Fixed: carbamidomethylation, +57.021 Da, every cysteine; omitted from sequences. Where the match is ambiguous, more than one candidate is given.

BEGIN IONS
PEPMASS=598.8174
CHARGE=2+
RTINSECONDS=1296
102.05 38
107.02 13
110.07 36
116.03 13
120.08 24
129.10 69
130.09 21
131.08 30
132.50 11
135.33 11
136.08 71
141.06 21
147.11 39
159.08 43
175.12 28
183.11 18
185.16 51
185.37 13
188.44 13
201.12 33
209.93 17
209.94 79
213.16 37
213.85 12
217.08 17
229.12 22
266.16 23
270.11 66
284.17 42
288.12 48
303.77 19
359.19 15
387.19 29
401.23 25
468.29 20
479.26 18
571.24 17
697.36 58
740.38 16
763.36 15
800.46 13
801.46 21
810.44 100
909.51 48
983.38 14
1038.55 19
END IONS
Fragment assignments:
| m/z | ion |
|---|---|
| 102.05 | imm E |
| 110.07 | imm H |
| 129.10 | y1-H2O |
| 130.09 | y1-NH3 |
| 131.08 | a2 |
| 141.06 | b2-H2O |
| 147.11 | y1 |
| 159.08 | b2 |
| 185.16 | VI-CO internal |
| 201.12 | EV-CO internal |
| 213.16 | VI internal |
| 217.08 | SE internal |
| 229.12 | EV internal |
| 266.16 | y2-H2O |
| 270.11 | b3-H2O |
| 284.17 | y2 |
| 288.12 | b3 |
| 359.19 | a4 |
| 387.19 | b4 |
| 468.29 | y4 |
| 697.36 | y6 |
| 810.44 | y7 |
| 909.51 | y8 |
| 1038.55 | y9 |
Peptide: ASEVINDALHK (99%)
Elemental formula: C51H85N15O18 | Mass error: +0.5 ppm | Share of listed intensity explained: 66% | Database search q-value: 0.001 | Protein match: Inositol-1-monophosphatase (LOC116296610, A0A6P8I709) | Location: 19-29 | Neutral mass: 1195.620 Da | Order taken from the database: A1-S2, N6-D7, A8-L9

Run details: Origin (species): Actinia fragacea. Conditions of this sample: extract: SDT buffer protein extract, trypsin digest. Digestion enzyme: trypsin. What were the spectra measured on? Q Exactive HF.